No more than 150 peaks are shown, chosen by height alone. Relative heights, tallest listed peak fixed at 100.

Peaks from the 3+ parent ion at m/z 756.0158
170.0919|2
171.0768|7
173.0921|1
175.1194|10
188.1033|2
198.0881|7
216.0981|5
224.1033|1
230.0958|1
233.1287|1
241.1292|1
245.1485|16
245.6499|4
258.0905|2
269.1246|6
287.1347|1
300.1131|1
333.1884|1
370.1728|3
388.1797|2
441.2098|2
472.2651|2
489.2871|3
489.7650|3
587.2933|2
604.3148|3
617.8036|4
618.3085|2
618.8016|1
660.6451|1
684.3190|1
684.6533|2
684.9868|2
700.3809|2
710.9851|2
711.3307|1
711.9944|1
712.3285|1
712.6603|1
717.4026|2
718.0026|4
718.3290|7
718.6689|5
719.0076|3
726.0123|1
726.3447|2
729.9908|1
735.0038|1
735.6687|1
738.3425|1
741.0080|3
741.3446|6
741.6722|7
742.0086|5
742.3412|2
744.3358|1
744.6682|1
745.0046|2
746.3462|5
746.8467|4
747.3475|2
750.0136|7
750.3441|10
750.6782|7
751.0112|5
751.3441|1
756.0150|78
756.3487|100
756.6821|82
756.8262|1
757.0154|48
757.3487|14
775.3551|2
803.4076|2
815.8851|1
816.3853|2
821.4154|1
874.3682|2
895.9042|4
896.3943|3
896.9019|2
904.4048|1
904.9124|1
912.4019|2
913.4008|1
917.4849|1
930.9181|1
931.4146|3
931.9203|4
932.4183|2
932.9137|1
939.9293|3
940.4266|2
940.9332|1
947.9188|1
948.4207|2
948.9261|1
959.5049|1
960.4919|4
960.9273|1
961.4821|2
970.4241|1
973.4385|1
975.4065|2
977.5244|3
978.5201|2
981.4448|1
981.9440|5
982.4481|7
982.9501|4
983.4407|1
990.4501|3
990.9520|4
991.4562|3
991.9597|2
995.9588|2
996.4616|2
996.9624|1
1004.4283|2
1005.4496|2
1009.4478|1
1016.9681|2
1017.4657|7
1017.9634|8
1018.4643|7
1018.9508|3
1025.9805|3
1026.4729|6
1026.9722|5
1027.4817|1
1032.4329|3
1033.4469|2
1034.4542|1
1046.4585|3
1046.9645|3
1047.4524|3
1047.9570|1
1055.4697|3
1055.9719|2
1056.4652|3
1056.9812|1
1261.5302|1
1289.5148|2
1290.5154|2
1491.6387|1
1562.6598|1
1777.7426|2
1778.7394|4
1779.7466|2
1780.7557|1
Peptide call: (cam)-GTATAC(cam)RPC(cam)PC(cam)PYIDASRR - 0.75
Precursor neutral mass: 2265.026 Da
Marked peaks: {"175.1194": "y1", "489.2871": "y4", "245.1485": "y4^2+", "604.3148": "y5", "717.4026": "y6", "977.5244": "y8", "617.8036": "y10^2+", "746.3462": "y12^2+", "904.4048": "y14^2+", "939.9293": "y15^2+", "990.4501": "y16^2+", "1025.9805": "y17^2+", "684.3190": "y17^3+", "718.0026": "y18^3+", "216.0981": "b2", "287.1347": "b3", "388.1797": "b4", "775.3551": "b7", "1032.4329": "b9", "1289.5148": "b11", "1777.7426": "b15", "1046.4585": "b18^2+", "472.2651": "y4-NH3", "587.2933": "y5-NH3", "700.3809": "y6-NH3", "959.5049": "y8-H2O", "960.4919": "y8-NH3", "815.8851": "y13-NH3^2+", "895.9042": "y14-NH3^2+", "930.9181": "y15-H2O^2+", "931.4146": "y15-NH3^2+", "981.4448": "y16-H2O^2+", "981.9440": "y16-NH3^2+", "1016.9681": "y17-H2O^2+", "1017.4657": "y17-NH3^2+", "198.0881": "b2-H2O", "269.1246": "b3-H2O", "370.1728": "b4-H2O", "441.2098": "b5-H2O", "188.1033": "a2", "1261.5302": "a11", "750.0136": "parent-H2O^3+", "756.0150": "parent^3+", "173.0921": "int TA", "230.0958": "int PC(cam)-CO", "258.0905": "int PC(cam)", "245.6499": "y4^2+ iso1", "618.3085": "y10^2+ iso1", "684.6533": "y17^3+ iso1", "684.9868": "y17^3+ iso2", "746.8467": "y12^2+ iso1", "747.3475": "y12^2+ iso2", "750.3441": "parent-H2O^3+ iso1", "750.6782": "parent-H2O^3+ iso2", "751.0112": "parent-H2O^3+ iso3", "756.3487": "parent^3+ iso1", "756.6821": "parent^3+ iso2", "757.0154": "parent^3+ iso3", "816.3853": "y13-NH3^2+ iso1", "904.9124": "y14^2+ iso1", "931.9203": "y15-NH3^2+ iso1", "932.4183": "y15-NH3^2+ iso2", "932.9137": "y15-NH3^2+ iso3", "940.4266": "y15^2+ iso1", "940.9332": "y15^2+ iso2", "978.5201": "y8 iso1", "982.4481": "y16-NH3^2+ iso1", "982.9501": "y16-NH3^2+ iso2", "990.9520": "y16^2+ iso1", "991.4562": "y16^2+ iso2", "991.9597": "y16^2+ iso3", "1017.9634": "y17-NH3^2+ iso1", "1018.4643": "y17-NH3^2+ iso2", "1046.9645": "b18^2+ iso1", "1290.5154": "b11 iso1", "1778.7394": "b15 iso1", "1779.7466": "b15 iso2", "1780.7557": "b15 iso3"}

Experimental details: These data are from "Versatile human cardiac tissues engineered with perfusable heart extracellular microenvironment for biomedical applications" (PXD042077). Species of origin: Sus scrofa domesticus. Digestion protease: trypsin. The mass spectrometer used was Q Exactive HF, with HCD as the fragmentation method.